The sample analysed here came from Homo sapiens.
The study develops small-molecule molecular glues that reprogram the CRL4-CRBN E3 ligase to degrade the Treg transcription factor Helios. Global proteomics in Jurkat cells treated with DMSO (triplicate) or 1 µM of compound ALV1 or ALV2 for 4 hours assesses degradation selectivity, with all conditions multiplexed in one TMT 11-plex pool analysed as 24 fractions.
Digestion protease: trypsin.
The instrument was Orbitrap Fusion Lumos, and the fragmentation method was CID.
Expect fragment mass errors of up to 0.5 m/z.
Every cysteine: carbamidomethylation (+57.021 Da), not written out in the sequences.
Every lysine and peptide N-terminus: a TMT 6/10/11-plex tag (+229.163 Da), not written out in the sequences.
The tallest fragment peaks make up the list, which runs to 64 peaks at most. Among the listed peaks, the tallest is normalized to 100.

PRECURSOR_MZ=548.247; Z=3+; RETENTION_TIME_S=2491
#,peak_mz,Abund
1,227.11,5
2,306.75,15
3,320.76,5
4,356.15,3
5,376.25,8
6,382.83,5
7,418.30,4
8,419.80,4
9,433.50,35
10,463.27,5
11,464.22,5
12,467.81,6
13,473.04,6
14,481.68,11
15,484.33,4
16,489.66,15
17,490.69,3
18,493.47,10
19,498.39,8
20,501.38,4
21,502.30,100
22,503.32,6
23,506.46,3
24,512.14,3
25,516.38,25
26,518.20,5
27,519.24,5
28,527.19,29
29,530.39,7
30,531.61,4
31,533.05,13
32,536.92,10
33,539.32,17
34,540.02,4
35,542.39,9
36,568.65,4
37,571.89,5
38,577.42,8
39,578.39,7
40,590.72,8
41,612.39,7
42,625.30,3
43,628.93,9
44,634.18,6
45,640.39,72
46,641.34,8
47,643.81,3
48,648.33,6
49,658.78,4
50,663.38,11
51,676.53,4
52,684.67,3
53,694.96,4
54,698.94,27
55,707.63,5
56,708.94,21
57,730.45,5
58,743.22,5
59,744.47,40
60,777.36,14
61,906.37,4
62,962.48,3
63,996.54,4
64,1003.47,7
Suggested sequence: SWHPEEFNCAH
Estimated probability: 99%
Molecular formula: C70[13C]4H100N19[15N]O21S
Calculated mass: 1641.7197 Da
Intensity explained: 51%
Bond coverage: 8 of 10
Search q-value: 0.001
From protein: PDZ and LIM domain protein 5 (PDLIM5, Q96HC4)
Residues: 438-448
Measured neutral mass: 1641.719 Da
Termini: one end was not made by the enzyme
Annotated peaks:
mz,ion
227.11,y2
433.50,b5 2+
493.47,y8-H2O 2+
498.39,b6 2+
502.30,y8 2+
542.39,precursor-H2O 3+
571.89,b7 2+
612.39,a3
628.93,b8 2+
640.39,b3
641.34,b3 M+1
648.33,y5
708.94,b9 2+
744.47,b10 2+
777.36,y6
906.37,y7
1003.47,y8